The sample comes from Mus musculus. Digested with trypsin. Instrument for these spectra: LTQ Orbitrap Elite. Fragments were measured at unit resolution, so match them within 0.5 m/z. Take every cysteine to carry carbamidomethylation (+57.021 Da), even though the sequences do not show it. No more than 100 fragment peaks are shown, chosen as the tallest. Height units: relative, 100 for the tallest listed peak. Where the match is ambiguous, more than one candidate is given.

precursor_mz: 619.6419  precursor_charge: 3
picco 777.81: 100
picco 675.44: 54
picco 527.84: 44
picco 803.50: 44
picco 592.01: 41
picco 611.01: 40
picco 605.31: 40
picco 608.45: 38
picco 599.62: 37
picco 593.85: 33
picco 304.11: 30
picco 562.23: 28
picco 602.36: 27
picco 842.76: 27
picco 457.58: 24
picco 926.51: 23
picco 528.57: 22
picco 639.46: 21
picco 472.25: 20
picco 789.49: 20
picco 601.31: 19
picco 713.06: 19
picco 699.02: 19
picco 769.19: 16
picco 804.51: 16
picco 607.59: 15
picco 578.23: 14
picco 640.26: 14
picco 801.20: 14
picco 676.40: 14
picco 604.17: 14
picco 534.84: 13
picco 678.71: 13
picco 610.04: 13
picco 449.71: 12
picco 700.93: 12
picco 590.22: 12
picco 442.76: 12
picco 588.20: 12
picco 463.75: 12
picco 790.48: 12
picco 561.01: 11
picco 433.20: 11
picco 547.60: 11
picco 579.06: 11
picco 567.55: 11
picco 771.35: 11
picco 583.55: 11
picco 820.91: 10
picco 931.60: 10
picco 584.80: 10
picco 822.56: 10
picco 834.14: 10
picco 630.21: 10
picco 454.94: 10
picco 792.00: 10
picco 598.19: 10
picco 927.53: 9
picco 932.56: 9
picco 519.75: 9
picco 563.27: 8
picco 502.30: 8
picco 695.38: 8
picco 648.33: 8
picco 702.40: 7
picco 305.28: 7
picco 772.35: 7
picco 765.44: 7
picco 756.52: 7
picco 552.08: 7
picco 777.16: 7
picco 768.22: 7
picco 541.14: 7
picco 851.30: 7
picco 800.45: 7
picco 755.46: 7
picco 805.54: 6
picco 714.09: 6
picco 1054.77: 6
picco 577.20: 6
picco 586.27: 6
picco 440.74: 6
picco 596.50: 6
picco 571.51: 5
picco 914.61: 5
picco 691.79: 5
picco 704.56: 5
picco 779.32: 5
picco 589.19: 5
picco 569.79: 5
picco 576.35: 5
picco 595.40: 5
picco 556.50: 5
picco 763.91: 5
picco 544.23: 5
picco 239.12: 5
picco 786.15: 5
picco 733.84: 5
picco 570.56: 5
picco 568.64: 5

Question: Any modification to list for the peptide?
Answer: None to report.

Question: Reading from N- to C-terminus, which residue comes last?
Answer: Arginine, R.

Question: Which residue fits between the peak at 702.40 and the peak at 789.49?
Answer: The residue mass of serine (S) is 87.03, which matches the gap of 87.09.

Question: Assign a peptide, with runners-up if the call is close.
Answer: TRDEVTSHQKLEEER
Assignment confidence: confident, 99%
Not ruled out: none in contention

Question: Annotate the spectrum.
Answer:
433.20,y3
454.94,b8-H2O++
463.75,b8++
502.30,b4
527.84,b9++
534.84,y8++
562.23,y4
563.27,y4 iso1
592.01,b10++
601.31,b5
675.44,y5
676.40,y5 iso1
678.71,y11++
702.40,b6
713.06,b12++
777.81,b13++
789.49,b7
790.48,b7 iso1
800.45,y13++
803.50,y6
804.51,y6 iso1
926.51,b8
927.53,b8 iso1
931.60,y7

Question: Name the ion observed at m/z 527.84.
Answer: That's b9++ at m/z 527.84, in other words the first 9 residues (TRDEVTSHQ), charge 2+.